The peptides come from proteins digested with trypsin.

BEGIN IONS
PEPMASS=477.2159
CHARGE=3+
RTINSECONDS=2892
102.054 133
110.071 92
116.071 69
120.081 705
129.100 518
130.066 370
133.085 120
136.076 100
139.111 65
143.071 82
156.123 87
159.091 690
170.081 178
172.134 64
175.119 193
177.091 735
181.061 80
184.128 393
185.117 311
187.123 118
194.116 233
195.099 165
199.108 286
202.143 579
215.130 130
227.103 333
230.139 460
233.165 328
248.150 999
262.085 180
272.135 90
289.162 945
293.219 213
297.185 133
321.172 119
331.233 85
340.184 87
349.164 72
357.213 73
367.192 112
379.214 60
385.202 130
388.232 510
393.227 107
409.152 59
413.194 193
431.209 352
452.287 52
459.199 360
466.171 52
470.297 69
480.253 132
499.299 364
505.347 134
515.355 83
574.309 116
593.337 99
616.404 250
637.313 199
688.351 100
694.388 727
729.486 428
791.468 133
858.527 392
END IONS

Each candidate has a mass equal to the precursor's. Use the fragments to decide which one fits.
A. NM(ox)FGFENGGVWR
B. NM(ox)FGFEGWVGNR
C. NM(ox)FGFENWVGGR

Which one? C, NM(ox)FGFENWVGGR.

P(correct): 99%
Peaks accounted for: 102.05 -> Imm-E; 120.08 -> Imm-F; 159.09 -> Imm-W; 175.12 -> y1; 262.09 -> b2; 272.14 -> y3-NH3; 289.16 -> y3; 388.23 -> y4; 409.15 -> b3; 466.17 -> b4; 574.31 -> y5; 688.35 -> y6